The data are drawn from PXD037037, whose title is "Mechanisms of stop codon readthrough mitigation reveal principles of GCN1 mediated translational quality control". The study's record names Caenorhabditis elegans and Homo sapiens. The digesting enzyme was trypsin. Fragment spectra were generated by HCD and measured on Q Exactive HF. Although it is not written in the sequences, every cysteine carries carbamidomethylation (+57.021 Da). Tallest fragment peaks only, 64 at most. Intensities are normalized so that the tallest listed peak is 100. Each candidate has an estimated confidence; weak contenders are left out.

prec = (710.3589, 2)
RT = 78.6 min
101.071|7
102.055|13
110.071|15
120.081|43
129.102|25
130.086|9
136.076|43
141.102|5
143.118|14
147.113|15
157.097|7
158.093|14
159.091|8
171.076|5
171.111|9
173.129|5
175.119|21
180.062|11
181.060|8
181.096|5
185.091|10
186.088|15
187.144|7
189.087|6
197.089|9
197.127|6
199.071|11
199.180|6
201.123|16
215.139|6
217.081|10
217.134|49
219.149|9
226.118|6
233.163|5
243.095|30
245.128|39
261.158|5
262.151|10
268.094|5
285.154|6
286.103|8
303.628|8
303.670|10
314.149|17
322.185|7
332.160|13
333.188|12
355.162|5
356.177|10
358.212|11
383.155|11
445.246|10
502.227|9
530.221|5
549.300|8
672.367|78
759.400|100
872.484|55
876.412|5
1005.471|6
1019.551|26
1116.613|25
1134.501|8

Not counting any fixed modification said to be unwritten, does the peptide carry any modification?
No, nothing to report.

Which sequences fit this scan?
ESSPFLSPLEASR
Confidence: 0.99
Alternatives: none

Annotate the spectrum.
- 102.06: a1
- 120.08: Imm-F
- 157.10: int SP-CO
- 158.09: y1-NH3
- 173.13: int LS-CO
- 175.12: y1
- 185.09: int SP
- 189.09: a2
- 199.07: b2-H2O
- 201.12: int LS
- 217.08: b2
- 217.13: int PF-CO
- 233.16: int FL-CO
- 245.13: int PF
- 261.16: int FL
- 262.15: y2
- 286.10: b3-H2O
- 314.15: int SPF-H2O
- 332.16: int SPF
- 333.19: y3
- 358.21: int PFL
- 383.16: b4-H2O
- 445.25: int SPFL
- 530.22: b5-H2O
- 672.37: y6
- 759.40: y7
- 872.48: y8
- 1019.55: y9
- 1116.61: y10

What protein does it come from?
Solute carrier family 12 member 4 (SLC12A4, Q9UP95, Homo sapiens), residues 45 to 57.

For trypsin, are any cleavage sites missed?
None.